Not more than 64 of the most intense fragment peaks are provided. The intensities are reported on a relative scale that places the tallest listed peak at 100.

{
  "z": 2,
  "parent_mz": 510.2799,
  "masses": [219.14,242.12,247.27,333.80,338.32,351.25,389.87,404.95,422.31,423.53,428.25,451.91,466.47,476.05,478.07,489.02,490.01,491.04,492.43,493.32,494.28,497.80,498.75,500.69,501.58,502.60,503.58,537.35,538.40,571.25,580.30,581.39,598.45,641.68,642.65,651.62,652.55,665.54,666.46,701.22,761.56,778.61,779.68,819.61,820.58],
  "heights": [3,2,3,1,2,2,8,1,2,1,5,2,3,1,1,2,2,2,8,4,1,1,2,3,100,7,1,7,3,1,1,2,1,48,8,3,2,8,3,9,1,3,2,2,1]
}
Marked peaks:
ion	m/z
y4	422.31
y5 +D	537.35
y6 +Q	665.54
y7 +L	778.61
y7++	389.87
b4-NH3	466.47
b6-H2O	651.62
p-H2O++	501.58
y5 13C	538.40
y6 13C	666.46
y7 13C	779.68
First choice: QLLQDAGFK [99%]
Modified residues: none
Elemental formula: C46H74N12O14
Calculated monoisotopic mass: 1018.5447 Da
Bond coverage: 4 of 8
Neutral mass: 1018.545 Da

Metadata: This one is from Selaginella moellendorffii. Native extract in Tris/NaCl/NP40 buffer; SEC or triple-column ion exchange (PolyWax, PolyWax, PolyCAT) HPLC fractionation; SP3 or ultrafiltration buffer exchange, reduction/alkylation, trypsin digest, C18 desalting; 75 min data-dependent LC-MS/MS on Orbitrap Fusion/Lumos. Recorded for this sample: run type: fraction series; material: green tissue; extract: native protein extract, size exclusion chromatography; fraction: SEC fraction 40. The sample was digested using trypsin. Instrument of acquisition: Orbitrap Fusion Lumos. The fragment scans are low resolution (about ±0.5 m/z).